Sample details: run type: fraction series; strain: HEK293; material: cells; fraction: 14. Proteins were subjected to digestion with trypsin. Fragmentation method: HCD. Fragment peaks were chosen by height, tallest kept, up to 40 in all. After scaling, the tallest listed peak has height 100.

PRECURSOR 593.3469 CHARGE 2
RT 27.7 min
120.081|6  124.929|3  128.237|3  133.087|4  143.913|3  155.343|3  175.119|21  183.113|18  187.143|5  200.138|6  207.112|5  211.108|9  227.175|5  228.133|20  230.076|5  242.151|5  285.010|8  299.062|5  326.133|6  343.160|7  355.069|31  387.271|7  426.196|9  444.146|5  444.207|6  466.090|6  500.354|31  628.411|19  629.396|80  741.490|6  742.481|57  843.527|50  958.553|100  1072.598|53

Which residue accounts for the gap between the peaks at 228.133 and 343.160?
Delta = 115.027; match: aspartate (D) (residue mass 115.027).

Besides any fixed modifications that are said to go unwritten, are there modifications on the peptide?
Yes, as follows: deamidation on Q6.

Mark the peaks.
y1 175.119 | y3 387.271 | y4 500.354 | y5 629.396 | y6 742.481 | y7 843.527 | y8 958.553 | y9 1072.598 | b2 228.133 | b3 343.160 | b4 444.207 | b2-NH3 211.108 | b3-NH3 326.133 | b4-H2O 426.196 | a2 200.138 | int LL 227.175 | int ND 230.076

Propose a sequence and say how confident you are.
LNDTIQ[+0.9840]LLVR [very strong]

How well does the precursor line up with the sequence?
That is an error of +2.3 ppm, since the calculated m/z is 593.3455.